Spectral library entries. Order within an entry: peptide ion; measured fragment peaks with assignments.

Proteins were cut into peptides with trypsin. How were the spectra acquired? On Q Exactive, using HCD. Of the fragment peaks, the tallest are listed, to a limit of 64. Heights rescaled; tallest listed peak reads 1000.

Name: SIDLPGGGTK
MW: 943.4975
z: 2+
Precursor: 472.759
mz         I          label
67.03      19
70.07      46         P immonium
72.08      45
79.60      13
82.71      19
84.05      12
84.08      32         K-17 immonium
86.10      447        L/I immonium
87.06      21
88.04      22         D immonium
101.07     11
110.07     16
120.08     16
128.11     19
129.10     55         y1-18
136.08     18
141.10     12
143.12     15
147.11     23         y1
156.10     16
157.13     17
171.11     34
173.13     804        a2
175.12     34
183.11     38         b2-18
185.13     11
185.17     11
200.14     17
201.12     1000       b2
212.10     37         int. PGG
229.12     412        int. ID
258.15     10
261.16     22
296.20     19
316.15     225        b3
340.20     15
341.18     32
342.20     19         int. IDL
349.70     21
352.16     13
358.21     216
358.70     28
370.17     14         int. PGGGT
380.73     17
388.18     19
401.24     20
419.23     25         y5
441.25     14
459.26     33
498.27     37         y6-18
516.28     418        y6
546.29     43
567.29     17
585.30     22
603.31     407
629.37     97         y7
698.39     19
716.40     291
726.38     24         y8-18
744.39     387        y8
$$$$
Chance of being right: 99%

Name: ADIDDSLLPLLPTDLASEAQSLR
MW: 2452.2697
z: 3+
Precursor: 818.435
mz         I          label
171.11     104
175.12     204        y1
178.05     125
183.15     193        int. LP-28
201.12     185        int. SL
210.03     211
211.15     392        int. LP
215.14     218
220.09     85
223.11     138
227.18     101        int. LL
229.12     177        int. DI
231.10     151
244.17     95
250.12     155
260.20     87
272.16     90         a3
278.12     109
300.16     115        b3
314.14     199        int. PTD
324.23     403        int. LLP
369.18     95
375.24     142        y3
427.22     100        int. LPTD
431.18     113        int. IDDS
498.26     144        int. PTDLA
544.26     117
574.33     262        y5
644.33     461        y12^2+
644.84     478        y12^2+ 13C
701.38     114
703.37     151        y6
712.32     117        b7-18
730.33     318        b7
731.39     149
731.89     186
750.44     100
763.36     91
786.37     95
786.91     156
790.41     585        y7
805.95     315        y15^2+
825.40     172        b8-18
843.42     352        b8
861.45     615        y8
901.95     112
905.97     255
974.53     185        y9
1033.00    109
1050.53    104
1053.56    103        b10
1054.56    105        b10 13C
1056.54    93
1089.56    179        y10
1166.64    197        b11
1190.61    84         y11
1261.55    146
1269.65    113        y12-18
1287.66    1000       y12
1344.64    94
1345.65    139
1374.64    99
1375.65    119
1757.41    90
$$$$
Chance of being right: 99%

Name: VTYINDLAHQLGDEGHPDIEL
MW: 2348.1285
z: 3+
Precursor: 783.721
mz         I          label
173.13     632        a2
183.11     125        b2-18
201.12     605        b2
210.03     94
213.09     93         int. PD
229.12     82         int. DL
237.12     159        int. TY-28
243.13     212        y2-18
244.17     78
249.16     303
265.12     95         int. TY
272.13     166
277.12     88
325.19     121
326.17     130        int. PDI
343.16     86         int. IND
346.18     354        b3-18
364.19     151        b3
371.19     148
455.21     154        int. PDIE
492.25     93         int. TYIN
506.23     99         int. YIND
586.31     599        y5
621.29     79
730.85     89
734.38     80
736.37     88
765.87     77         y14^2+
780.39     84         y7
792.40     93
792.91     113
806.88     122
807.38     135
863.42     78
871.40     132
871.90     174
879.92     101        y16^2+
888.41     137
909.43     190        y8
927.94     124        y17-18^2+
936.95     513        y17^2+
944.95     107
955.47     93
993.49     348        y18^2+
1009.47    265
1031.52    94
1060.51    84
1066.01    85         y19-18^2+
1066.50    154        y19-17^2+
1075.02    637        y19^2+
1075.52    1000       y19^2+ 13C
1081.48    255        y10
1095.51    204
1109.53    106        b20^2+
1125.55    280        y20^2+
1130.58    103
1194.57    281        y11
1240.60    76
1287.58    115
1305.61    81         y12-17
1341.65    84
1459.69    175        y13
1530.73    95         y14
1563.73    186
$$$$
Chance of being right: 99%

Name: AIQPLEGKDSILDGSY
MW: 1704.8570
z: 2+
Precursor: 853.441
mz         I          label
136.08     103        Y immonium
154.85     63
157.13     612        a2
159.09     51
182.08     290        y1
183.15     101        int. PL-28
185.13     548        b2
211.15     50         int. PL
227.08     48
229.12     58         int. LD
242.15     92         int. IQ
243.14     44         int. LE
251.10     62         y2-18
260.09     175        int. DGS
269.11     179        y2
270.15     67
308.13     43         y3-18
313.19     501        b3
340.19     145        int. PLE
410.24     51         b4
423.15     85         y4-18
454.62     49
525.31     63         int. PLEGK
554.25     110        y5
598.82     44
652.37     97         b6
652.83     52
667.34     43         y6
688.34     66         y13-18^2+
689.31     76
697.35     182        y13^2+
729.38     50
743.87     46
752.38     265        y14-18^2+
761.88     70
775.36     43
822.44     65
840.45     129
873.44     76
935.52     49
939.43     44
951.49     98
953.53     256
955.91     93
974.21     53
1035.93    46
1036.50    66         y10-18
1054.51    250        y10
1068.56    347
1125.59    71
1135.62    56
1152.64    78         b11
1171.82    47
1179.59    57
1183.55    108        y11
1212.62    187
1227.95    44
1266.71    60
1296.65    48         y12
1297.66    87
1375.68    223        y13-18
1381.75    49
1393.69    1000       y13
1504.73    53         y14-17
$$$$
Chance of being right: 99%

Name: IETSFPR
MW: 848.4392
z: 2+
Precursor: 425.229
mz         I          label
60.05      42         S immonium
60.06      24
67.48      21
69.07      29
70.07      138        P immonium
72.08      188
72.08      16
74.06      24         T immonium
84.05      60         E-18 immonium
84.08      128
86.10      1000       L/I immonium
87.06      15
88.04      19
97.48      79
101.07     23
102.06     65         E immonium
110.07     42
114.09     14
120.08     69         F immonium
129.10     148
130.09     34
136.08     40
143.12     38
147.11     68
166.09     16
169.17     15
171.11     30
173.13     31
175.12     73         y1
183.15     53
185.17     41
197.13     36
198.08     15
199.45     14
201.12     76
211.15     42
213.16     27
215.14     286        a2
223.16     16
229.12     25
243.14     158        b2
251.15     31
255.15     62         y2-17
272.17     53         y2
276.17     22
288.20     14
309.32     16
337.17     22
363.19     15
368.70     111
407.22     15
416.22     16         parent-18^2+
416.72     37         parent-17^2+
419.24     38         y3
506.28     83         y4
563.30     15
605.33     18
607.32     345        y5
624.31     13
639.34     15
678.27     19
719.37     14
736.36     55         y6
856.72     14
$$$$
Chance of being right: 99%